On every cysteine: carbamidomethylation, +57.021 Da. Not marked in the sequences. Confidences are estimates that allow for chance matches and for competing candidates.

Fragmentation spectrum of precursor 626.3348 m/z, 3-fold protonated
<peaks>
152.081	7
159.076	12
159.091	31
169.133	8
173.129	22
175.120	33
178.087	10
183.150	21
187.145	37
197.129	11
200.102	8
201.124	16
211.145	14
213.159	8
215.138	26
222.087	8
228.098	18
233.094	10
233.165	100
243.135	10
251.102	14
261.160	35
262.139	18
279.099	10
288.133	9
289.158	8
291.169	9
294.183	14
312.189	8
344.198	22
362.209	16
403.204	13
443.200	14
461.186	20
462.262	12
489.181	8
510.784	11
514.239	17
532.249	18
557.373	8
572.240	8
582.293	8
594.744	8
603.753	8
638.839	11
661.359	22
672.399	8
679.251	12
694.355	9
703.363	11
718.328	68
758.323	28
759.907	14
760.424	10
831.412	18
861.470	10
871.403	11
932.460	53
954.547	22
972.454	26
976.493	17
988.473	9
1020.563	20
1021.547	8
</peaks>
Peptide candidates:
* GTSLIETAKDTVAQTVDK (90%)
Modified residues: none | Calculated mass: 1875.9789 Da | Share of listed intensity explained: 15% | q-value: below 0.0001 | Observed mass: 1875.983 Da | Residues whose order the peaks leave open: G1-T2, S3-L4, T7-K9, A13-Q14, T15-V16, D17-K18
Marked peaks: 159.076 b2, 228.098 b3-H2O, 262.139 y2, 462.262 y4, 638.839 y12++, 661.359 y6, 694.355 y13-H2O++, 703.363 y13++, 759.907 y14++, 760.424 y7, 861.470 y8, 976.493 y9

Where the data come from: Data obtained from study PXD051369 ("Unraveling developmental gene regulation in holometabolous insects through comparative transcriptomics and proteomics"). The material is from Bombyx mori. Sample details: material: whole animal; time: pupa, day 3 post-pupation; stage: pupa. Digest: trypsin. Instrument: Orbitrap Exploris 480; fragmentation: HCD.